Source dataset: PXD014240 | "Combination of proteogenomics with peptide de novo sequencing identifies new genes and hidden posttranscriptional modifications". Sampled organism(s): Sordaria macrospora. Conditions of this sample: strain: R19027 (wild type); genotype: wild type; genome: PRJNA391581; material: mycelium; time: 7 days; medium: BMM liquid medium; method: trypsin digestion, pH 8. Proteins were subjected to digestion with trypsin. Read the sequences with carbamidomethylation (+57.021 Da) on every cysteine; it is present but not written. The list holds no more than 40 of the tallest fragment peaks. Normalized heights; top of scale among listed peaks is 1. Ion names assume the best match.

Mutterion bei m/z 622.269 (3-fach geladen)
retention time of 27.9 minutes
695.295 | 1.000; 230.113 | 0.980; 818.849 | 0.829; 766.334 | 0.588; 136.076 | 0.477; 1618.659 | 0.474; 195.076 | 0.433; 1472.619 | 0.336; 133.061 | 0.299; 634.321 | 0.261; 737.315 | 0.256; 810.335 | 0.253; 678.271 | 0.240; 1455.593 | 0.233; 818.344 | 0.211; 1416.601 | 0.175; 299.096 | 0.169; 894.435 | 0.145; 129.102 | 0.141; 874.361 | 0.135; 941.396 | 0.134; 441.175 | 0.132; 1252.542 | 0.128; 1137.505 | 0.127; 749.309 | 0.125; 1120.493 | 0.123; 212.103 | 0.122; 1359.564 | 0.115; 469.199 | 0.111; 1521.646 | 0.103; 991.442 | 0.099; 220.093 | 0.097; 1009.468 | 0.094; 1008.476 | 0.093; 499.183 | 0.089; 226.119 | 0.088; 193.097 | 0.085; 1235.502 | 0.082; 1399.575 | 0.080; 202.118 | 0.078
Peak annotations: none
Best candidate: unknown